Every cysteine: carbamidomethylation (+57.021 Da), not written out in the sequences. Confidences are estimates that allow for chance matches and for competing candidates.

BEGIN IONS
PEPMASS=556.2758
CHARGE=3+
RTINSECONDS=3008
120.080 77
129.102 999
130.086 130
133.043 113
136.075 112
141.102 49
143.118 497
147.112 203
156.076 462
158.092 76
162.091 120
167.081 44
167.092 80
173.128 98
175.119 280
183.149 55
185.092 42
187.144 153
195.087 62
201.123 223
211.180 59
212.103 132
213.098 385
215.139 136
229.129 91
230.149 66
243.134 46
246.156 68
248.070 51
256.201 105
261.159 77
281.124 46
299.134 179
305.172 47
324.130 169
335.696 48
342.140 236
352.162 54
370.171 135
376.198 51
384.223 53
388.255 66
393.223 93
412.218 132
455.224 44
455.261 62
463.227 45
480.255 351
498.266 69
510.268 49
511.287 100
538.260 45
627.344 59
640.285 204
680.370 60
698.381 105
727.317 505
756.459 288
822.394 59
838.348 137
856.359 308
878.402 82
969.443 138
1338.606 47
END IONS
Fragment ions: 175.12 y1, 246.16 y2, 393.22 y3, 480.26 y4, 640.29 y5, 727.32 y6, 856.36 y7, 969.44 y8, 1338.61 y12, 201.12 b2, 627.34 b6, 698.38 b7, 158.09 y1-NH3, 229.13 y2-NH3, 376.20 y3-NH3, 463.23 y4-NH3, 838.35 y7-H2O, 305.17 b6-H2O^2+, 680.37 b7-H2O, 173.13 a2, 281.12 internal PNS-H2O, 299.13 internal PNS, 370.17 internal PNSA, 120.08 immonium F, 133.04 immonium C(cam)
Likeliest peptide: VTKPNSALESCSFAR (90%)
PTMs: only the fixed ones; Molecular formula: C70H115N21O24S; Bond coverage: 11 of 14; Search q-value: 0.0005; Precursor neutral mass: 1665.806 Da; Cleavage: one end was not made by the enzyme; Stretches of unproven order: V1-T2, P4-S6

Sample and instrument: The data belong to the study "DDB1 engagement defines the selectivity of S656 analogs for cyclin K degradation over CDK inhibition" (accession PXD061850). Organism: Homo sapiens. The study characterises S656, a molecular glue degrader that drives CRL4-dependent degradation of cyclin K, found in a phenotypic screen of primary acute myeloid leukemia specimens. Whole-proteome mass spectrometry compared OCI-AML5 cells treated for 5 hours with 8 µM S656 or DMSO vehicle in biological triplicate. The sample: strain: OCI-AML5; material: cells. Digestion enzyme: trypsin. The fragmentation method was HCD, and the measurements were made on Q Exactive HF.